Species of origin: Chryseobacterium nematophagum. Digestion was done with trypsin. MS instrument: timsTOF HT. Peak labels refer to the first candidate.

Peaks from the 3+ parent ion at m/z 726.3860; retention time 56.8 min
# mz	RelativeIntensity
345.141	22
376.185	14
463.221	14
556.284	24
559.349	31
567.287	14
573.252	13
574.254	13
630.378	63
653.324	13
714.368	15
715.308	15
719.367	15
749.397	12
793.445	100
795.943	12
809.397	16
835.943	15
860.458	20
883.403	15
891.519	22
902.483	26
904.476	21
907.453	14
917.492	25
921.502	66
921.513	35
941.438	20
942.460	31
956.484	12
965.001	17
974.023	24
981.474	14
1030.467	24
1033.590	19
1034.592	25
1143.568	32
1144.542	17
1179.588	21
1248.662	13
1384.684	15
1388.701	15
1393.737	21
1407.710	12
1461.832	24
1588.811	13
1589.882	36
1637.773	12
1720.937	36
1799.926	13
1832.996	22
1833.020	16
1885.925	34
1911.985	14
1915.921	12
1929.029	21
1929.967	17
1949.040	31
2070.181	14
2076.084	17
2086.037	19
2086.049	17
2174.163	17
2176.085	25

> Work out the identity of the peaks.
559.349 -> y5; 630.378 -> y6; 793.445 -> y7; 921.502 -> y8; 1034.592 -> y9; 1461.832 -> y13; 795.943 -> y14++; 860.458 -> y15++; 1832.996 -> y16; 974.023 -> y17++; 2076.084 -> y18; 345.141 -> b3; 1030.467 -> b9; 1143.568 -> b10; 1384.684 -> b12; 904.476 -> y8-NH3; 1929.029 -> y17-H2O; 463.221 -> int(YALD)

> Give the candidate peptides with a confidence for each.
TENLEEKEGLIQYALDLAK
ID confidence: confident, 99%

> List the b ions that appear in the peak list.
b3, b9, b10 and b12.

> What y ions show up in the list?
y5, y6, y7, y8, y9, y13, y14, y15, y16, y17 and y18.

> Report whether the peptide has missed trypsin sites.
1 left uncut: after K7.

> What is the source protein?
Chaperone protein HtpG (htpG, A0A3M7L7I2), residues 588 to 606.